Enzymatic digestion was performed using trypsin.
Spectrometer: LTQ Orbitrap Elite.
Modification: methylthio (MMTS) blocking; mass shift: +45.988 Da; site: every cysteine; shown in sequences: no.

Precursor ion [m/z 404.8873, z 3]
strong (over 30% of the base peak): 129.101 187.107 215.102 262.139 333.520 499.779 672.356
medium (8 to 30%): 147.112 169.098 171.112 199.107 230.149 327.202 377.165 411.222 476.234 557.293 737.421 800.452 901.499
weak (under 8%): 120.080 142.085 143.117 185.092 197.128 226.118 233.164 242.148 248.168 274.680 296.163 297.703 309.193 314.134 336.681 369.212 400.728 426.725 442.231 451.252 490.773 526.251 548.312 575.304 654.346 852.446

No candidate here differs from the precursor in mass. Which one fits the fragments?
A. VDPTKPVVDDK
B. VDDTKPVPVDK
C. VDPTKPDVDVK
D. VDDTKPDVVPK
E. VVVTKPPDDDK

A; VDPTKPVVDDK.

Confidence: 99%
Annotated peaks:
y1-H2O	129.101
y1	147.112
PT-CO internal	171.112
a2	187.107
PV internal	197.128
PT internal	199.107
b2	215.102
TK internal	230.149
y2	262.139
PTK-H2O internal	309.193
DPT internal	314.134
PTK internal	327.202
y9^3	333.520
y6^2	336.681
b7^2	369.212
y3	377.165
y7^2	400.728
PVVD internal	411.222
DPTK internal	442.231
y8^2	451.252
y4	476.234
y9-H2O^2	490.773
y9^2	499.779
PVVDD internal	526.251
y10^2	557.293
y5	575.304
y6-H2O	654.346
y6	672.356
b7	737.421
y7	800.452
y8	901.499